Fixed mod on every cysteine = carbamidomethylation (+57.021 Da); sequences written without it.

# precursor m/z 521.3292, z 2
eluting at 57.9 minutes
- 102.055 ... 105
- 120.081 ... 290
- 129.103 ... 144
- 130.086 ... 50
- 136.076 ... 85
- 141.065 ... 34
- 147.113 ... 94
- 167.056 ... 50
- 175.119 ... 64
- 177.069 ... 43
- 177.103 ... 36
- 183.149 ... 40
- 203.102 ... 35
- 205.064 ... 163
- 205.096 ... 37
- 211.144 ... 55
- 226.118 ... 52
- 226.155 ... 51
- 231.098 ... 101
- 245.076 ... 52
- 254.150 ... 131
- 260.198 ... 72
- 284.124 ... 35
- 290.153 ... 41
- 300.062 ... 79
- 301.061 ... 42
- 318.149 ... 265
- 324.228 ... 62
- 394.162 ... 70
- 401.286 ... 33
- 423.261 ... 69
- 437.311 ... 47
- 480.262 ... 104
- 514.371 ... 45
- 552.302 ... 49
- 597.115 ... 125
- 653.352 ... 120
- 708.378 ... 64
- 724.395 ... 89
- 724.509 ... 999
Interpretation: M[+15.9949]GIPLILIR - firm, 99%
PTMs: oxidation on M1; Calculated mass: 1040.6416 Da; Observed mass: 1040.644 Da; Stretches of unproven order: M1-G2, P4-L5
Fragment annotation: b2-CH4SO = 141.065, y1 = 175.119, a2 = 177.069, IP-CO internal = 183.149, b2 = 205.064, IP internal = 211.144, b3-CH4SO = 254.150, a3 = 290.153, b3 = 318.149, IPL internal = 324.228, y3 = 401.286, IPLI internal = 437.311, y4 = 514.371, y6 = 724.509
Looks chimeric with: KFGFIDEATEYLK, 3+, precursor 520.94. Ions: y1 = 147.113, y2 = 260.198, y3 = 423.261, b4 = 480.262, y4 = 552.302, y5 = 653.352

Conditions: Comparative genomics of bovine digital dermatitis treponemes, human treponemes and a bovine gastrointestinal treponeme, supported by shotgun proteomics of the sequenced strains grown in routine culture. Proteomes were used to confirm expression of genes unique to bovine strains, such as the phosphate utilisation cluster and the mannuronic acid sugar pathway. The sample: organism: Treponema pedis; material: cell pellet. The peptides result from digestion with trypsin. Mass spectrometer used: Q Exactive.